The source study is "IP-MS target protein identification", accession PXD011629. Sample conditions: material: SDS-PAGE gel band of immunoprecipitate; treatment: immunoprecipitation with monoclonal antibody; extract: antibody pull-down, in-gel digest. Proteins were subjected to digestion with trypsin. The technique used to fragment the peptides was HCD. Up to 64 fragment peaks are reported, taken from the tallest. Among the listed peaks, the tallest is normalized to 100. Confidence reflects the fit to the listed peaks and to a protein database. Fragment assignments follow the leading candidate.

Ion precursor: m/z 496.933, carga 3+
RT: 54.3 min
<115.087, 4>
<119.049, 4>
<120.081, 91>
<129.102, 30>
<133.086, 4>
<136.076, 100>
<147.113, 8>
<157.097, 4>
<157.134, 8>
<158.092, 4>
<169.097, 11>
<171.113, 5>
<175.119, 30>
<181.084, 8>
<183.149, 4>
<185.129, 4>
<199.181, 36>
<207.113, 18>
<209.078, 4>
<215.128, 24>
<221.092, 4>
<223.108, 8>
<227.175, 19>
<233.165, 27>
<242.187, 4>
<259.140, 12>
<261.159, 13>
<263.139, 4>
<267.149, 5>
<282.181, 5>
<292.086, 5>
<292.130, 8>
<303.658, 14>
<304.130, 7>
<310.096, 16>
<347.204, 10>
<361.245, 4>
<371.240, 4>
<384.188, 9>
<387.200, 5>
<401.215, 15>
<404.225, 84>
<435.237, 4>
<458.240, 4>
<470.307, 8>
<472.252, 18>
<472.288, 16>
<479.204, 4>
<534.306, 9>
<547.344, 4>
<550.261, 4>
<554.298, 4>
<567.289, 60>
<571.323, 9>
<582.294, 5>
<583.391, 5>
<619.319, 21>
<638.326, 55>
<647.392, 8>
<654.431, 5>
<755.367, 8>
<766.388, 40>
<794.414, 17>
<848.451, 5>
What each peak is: 120.081 (immonium F), 129.102 (int. GV-CO), 136.076 (immonium Y), 157.097 (int. GV), 157.134 (int. AL-CO), 158.092 (y(1)-NH3), 171.113 (int. LG), 175.119 (y(1)), 185.129 (int. AL), 221.092 (int. YG), 223.108 (a(2)), 233.165 (int. LF-CO), 259.140 (y(2)-NH3), 261.159 (int. LF), 292.130 (int. AYG), 304.130 (b(3)-H2O), 347.204 (y(3)), 387.200 (y(4)-NH3), 404.225 (y(4)), 550.261 (y(5)-NH3), 554.298 (a(5)), 567.289 (y(5)), 582.294 (b(5)), 638.326 (y(6)), 794.414 (y(8))
Likeliest peptide: YSALFLGVAYGATR, very strong
Molecular formula: C70H105N17O19
Matched intensity: 60%
Cleavages seen: 7 of 13
Stretches of unproven order: Y1-F5, G7-V8, A12-T13